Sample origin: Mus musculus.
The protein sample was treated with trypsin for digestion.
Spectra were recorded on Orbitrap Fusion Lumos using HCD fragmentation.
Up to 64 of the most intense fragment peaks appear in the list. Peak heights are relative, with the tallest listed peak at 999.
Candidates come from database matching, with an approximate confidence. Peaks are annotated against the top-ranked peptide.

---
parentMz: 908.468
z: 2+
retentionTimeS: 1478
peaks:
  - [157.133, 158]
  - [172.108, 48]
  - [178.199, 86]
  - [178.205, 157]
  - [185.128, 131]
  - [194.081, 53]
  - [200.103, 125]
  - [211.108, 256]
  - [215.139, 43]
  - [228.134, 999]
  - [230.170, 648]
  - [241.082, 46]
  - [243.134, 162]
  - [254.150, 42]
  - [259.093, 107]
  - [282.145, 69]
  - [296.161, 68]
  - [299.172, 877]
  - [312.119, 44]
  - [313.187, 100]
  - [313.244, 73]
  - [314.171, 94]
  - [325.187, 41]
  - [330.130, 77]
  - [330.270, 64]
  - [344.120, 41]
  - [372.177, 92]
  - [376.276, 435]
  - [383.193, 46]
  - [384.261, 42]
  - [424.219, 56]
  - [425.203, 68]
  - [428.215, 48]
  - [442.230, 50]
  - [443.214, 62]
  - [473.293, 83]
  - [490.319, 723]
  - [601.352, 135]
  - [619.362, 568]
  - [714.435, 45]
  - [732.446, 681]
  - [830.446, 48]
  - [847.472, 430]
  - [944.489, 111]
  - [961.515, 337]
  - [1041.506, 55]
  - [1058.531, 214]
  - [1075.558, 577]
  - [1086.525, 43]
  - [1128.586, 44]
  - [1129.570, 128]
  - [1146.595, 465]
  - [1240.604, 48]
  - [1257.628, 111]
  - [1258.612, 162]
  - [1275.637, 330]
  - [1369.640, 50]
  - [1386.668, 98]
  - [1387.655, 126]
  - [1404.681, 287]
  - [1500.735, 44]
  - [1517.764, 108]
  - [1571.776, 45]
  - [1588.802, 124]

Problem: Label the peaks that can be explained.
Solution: y1 = 376.276 | y2 = 490.319 | y3 = 619.362 | y4 = 732.446 | y5 = 847.472 | y6 = 961.515 | y7 = 1075.558 | y8 = 1146.595 | y9 = 1275.637 | y10 = 1404.681 | y11 = 1517.764 | y12 = 1588.802 | b2 = 228.134 | b3 = 299.172 | y2-NH3 = 473.293 | y3-H2O = 601.352 | y4-H2O = 714.435 | y5-NH3 = 830.446 | y6-NH3 = 944.489 | y7-NH3 = 1058.531 | y8-H2O = 1128.586 | y8-NH3 = 1129.570 | y9-H2O = 1257.628 | y9-NH3 = 1258.612 | y10-H2O = 1386.668 | y10-NH3 = 1387.655 | y11-NH3 = 1500.735 | y12-NH3 = 1571.776 | b2-NH3 = 211.108 | b3-NH3 = 282.145 | internal-AL-CO = 157.133 | internal-QA-CO = 172.108 | internal-AL = 185.128 | internal-QA = 200.103 | internal-LE-CO = 215.139 | internal-EE-H2O = 241.082 | internal-LE = 243.134 | internal-EE = 259.093 | internal-ALE-H2O = 296.161 | internal-EEA-H2O = 312.119 | internal-QAL = 313.187 | internal-ALE = 314.171 | internal-EEA = 330.130 | internal-NND = 344.120 | internal-LEE = 372.177 | internal-QALE = 442.230 | internal-ALEE = 443.214 | cleaved tag = 230.170

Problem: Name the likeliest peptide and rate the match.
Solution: VQALEEANNDLENK[TMT6plex], probability 99%

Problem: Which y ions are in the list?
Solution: y1, y2, y3, y4, y5, y6, y7, y8, y9, y10, y11 and y12.

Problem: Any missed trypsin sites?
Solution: No missed sites.

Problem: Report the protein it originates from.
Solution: Keratin, type I cytoskeletal 9 (KRT9, P35527, Homo sapiens), residues 171 to 184.

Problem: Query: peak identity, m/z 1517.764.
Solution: m/z 1517.764, ion y11, the last 11 residues (LEEANNDLENK), charge 1+.